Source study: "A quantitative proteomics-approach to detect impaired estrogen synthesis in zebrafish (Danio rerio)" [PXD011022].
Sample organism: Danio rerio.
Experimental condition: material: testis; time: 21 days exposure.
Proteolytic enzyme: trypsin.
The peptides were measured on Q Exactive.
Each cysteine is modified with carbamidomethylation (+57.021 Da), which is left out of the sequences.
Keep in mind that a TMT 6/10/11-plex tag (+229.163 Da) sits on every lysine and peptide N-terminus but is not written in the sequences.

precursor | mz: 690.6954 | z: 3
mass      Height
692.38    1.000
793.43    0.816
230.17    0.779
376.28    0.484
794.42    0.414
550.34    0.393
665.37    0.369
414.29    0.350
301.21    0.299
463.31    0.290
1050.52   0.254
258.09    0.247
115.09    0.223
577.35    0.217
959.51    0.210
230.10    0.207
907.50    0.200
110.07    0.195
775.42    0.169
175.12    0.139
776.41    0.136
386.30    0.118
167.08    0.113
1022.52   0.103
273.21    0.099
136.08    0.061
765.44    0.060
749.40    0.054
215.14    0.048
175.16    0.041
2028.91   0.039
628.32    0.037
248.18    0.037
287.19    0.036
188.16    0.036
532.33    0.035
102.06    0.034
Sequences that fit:
#1 AIYDTPCILEDSSK | secure, 99%
Chemical formula: C85[13C]8H150N18[15N]2O30S
Precursor mass error: -5.4 ppm
Intensity explained: 81%
Backbone bonds with an ion: 11 of 13
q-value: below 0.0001
Source protein: 26S proteasome non-ATPase regulatory subunit 12 (psmd12, Q8AW07)
Location: 249-262
Species: Danio rerio
Neutral mass: 2069.064 Da
Order taken from the database: P6-C7, L9-E10
Identified fragments:
mz,ion
692.38,b4
793.43,b5
230.17,whole tag
376.28,y1
550.34,y3
665.37,y4
414.29,b2
301.21,b1
463.31,y2
1050.52,b7
258.09,internal PC
577.35,b3
230.10,internal PC-CO
907.50,y6
775.42,b5-H2O
776.41,y5-H2O
386.30,a2
1022.52,a7
273.21,a1
136.08,Imm-Y
765.44,a5
532.33,y3-H2O
102.06,Imm-E